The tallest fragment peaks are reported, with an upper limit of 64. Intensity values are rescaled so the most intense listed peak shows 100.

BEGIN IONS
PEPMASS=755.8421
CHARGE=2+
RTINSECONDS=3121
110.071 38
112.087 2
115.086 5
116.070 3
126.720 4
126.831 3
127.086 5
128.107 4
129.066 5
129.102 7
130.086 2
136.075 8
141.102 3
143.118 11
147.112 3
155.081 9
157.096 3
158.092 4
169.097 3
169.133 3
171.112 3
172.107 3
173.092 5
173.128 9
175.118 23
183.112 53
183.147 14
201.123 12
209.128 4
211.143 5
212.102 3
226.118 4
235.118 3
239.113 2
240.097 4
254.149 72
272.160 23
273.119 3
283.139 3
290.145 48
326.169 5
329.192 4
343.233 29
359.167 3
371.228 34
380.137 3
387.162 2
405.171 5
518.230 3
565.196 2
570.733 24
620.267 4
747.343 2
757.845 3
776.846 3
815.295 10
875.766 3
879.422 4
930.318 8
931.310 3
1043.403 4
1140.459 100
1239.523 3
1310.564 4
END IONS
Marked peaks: y1 +R = 175.118, y2 +D = 290.145, y3 +N[+0.9840] = 405.171, y4 +C[+57.0215] = 565.196, y6 +SY = 815.295, y7 +D = 930.318, y8 +L = 1043.403, y9 +P = 1140.459, y9^2 = 570.733, y10 +V = 1239.523, y10^2 = 620.267, y11 +A = 1310.564, b2 +VT = 201.123, b3 +A = 272.160, b4 +V = 371.228, y1-17 = 158.092, y2-17 = 273.119, y3-18 = 387.162, b2-18 = 183.112, b3-18 = 254.149, a2 = 173.128, a4 = 343.233, int. AV-28 = 143.118, int. TA-18 = 155.081, int. AV = 171.112, int. TA = 173.092, int. PL-28 = 183.147, int. PL = 211.143, int. PLD = 326.169, immonium R-17 = 112.087, immonium Y = 136.075
Match: VTAVPLDSYC[+57.0215]N[+0.9840]DR
Match confidence: 99%
Other candidates: none
Elemental formula: C63H99N17O24S
Theoretical neutral mass: 1509.6770 Da
Mass error: -4.8 ppm
Matched intensity: 79%
Bond coverage: 10 of 12
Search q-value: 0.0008

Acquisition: Source organism: Homo sapiens. Experimental condition: strain: Expi293F; material: purified recombinant PBAF complex bound to acetylated nucleosome; treatment: DSS cross-linking with ADP-BeF3. Digestion: trypsin. Spectra from Q Exactive, fragmentation method HCD.